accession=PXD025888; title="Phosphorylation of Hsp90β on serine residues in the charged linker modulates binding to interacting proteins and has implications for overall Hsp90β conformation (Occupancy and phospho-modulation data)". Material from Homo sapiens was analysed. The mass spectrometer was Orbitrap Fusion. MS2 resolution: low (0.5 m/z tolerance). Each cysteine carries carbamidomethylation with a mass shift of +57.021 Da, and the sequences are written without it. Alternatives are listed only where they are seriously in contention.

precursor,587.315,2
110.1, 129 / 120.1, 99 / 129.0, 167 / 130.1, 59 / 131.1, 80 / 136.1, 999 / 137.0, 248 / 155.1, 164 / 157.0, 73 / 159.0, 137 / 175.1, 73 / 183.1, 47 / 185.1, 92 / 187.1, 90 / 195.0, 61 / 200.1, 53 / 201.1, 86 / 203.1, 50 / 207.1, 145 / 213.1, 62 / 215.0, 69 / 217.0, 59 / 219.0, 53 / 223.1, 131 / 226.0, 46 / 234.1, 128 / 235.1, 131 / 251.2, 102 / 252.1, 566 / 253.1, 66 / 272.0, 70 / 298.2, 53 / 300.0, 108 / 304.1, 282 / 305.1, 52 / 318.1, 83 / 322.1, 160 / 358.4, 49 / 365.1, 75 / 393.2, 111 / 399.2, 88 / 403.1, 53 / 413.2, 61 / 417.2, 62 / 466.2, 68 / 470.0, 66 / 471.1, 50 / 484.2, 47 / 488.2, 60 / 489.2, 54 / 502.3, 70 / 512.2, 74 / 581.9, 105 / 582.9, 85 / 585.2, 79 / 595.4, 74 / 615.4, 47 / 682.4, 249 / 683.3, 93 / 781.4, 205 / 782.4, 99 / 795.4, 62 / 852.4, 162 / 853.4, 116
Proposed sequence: ASYAVSETIPK[+8.0142]
Probability: 99%
Alternative assignments: none in contention
PTMs: a heavy SILAC label on K11
Formula: C46[13C]6H84N10[15N]2O18
Bonds covered: 8 of 10
From protein: Xaa-Pro aminopeptidase 1 (XPNPEP1, Q9NQW7)
Precursor neutral mass: 1172.615 Da
Peak annotations: 155.1 = y1; 252.1 = y2; 466.2 = y4; 595.4 = y5; 298.2 = y5++; 682.4 = y6; 781.4 = y7; 852.4 = y8; 159.0 = b2; 322.1 = b3; 393.2 = b4; 234.1 = y2-H2O; 235.1 = y2-NH3; 304.1 = b3-H2O; 131.1 = a2; 136.1 = Y immonium; 683.3 = y6 13C; 782.4 = y7 13C